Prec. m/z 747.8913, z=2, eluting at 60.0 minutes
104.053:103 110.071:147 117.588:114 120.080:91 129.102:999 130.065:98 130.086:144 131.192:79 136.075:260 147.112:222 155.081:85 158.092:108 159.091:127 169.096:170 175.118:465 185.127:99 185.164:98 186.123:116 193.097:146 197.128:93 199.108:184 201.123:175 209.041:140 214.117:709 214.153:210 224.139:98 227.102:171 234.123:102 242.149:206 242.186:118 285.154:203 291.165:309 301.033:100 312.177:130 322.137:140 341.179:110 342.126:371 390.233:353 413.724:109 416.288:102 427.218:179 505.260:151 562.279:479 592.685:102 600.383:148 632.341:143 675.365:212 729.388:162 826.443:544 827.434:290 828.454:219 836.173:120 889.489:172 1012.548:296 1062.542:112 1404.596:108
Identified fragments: 129.102 -> y1-H2O+ | 130.086 -> y1-NH3+ | 136.075 -> imm(Y) | 147.112 -> y1+ | 186.123 -> a2+ | 214.117 -> b2+ | 285.154 -> b3+ | 291.165 -> y3+ | 322.137 -> internal-TGY | 390.233 -> y4+ | 505.260 -> y5+ | 562.279 -> y6+ | 675.365 -> y7+ | 889.489 -> y9+
Putative IDs:
1. VNATGYTILGN[+0.9840]VSGK (0.99)
Mods: deamidation on N11 | Formula: C65H107N17O23 | Precursor error: -3.0 ppm | Intensity explained: 40% | Bond coverage: 9 of 14 | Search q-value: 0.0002 | Neutral mass: 1493.768 Da | Stretches of unproven order: V1-N2, T4-Y6, T7-I8, S13-G14

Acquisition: Species sampled: Nitrospira moscoviensis. Sample conditions: run type: fraction series; strain: M-1; genome: NZ_CP011801.1; material: cells; medium: NOB mineral salts medium with nitrite; setting: membrane bioreactor, steady state; extract: soluble protein fraction, high pH reversed-phase fractionated; fraction: high pH fraction 4. The peptides come from proteins digested with trypsin. Recorded on Q Exactive.